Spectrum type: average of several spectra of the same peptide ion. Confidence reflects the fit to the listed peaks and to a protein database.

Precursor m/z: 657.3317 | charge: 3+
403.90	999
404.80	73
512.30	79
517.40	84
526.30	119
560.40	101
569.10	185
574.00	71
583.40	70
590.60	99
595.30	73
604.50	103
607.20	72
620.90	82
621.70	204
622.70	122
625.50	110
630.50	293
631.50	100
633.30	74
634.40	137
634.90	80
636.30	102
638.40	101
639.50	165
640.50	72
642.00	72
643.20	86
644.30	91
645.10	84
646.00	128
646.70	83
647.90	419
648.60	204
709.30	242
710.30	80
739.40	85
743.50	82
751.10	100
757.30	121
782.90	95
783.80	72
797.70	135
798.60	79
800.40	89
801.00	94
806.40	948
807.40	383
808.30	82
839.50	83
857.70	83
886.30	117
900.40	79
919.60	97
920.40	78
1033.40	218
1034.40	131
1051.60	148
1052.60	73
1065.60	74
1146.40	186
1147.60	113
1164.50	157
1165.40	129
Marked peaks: y6 709.30, y7 +P 806.40, y7++ 403.90, y8 +L 919.60, y10++ +FF 607.20, y13++ +HDV 782.90, b6 757.30, b8++ +FF 526.30, b9 +L 1164.50, y5-NH3 595.30, y11-H2O++ 647.90, b8-H2O 1033.40, b8-H2O++ 517.40, y14++ or b14-H2O++ 839.50, y6 13C 710.30, y7 13C 807.40, b8-H2O 13C 1034.40, b9 13C 1165.40
Leading candidate: EYLHDVFFLPPEHAQK
P(correct): 0.90
Chemical formula: C94H132N22O25
Organism: Schizosaccharomyces pombe

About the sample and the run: The sample derives from Schizosaccharomyces pombe. MS2 fragmentation method: CID. Low-resolution MS/MS; allow 0.5 m/z on fragment masses.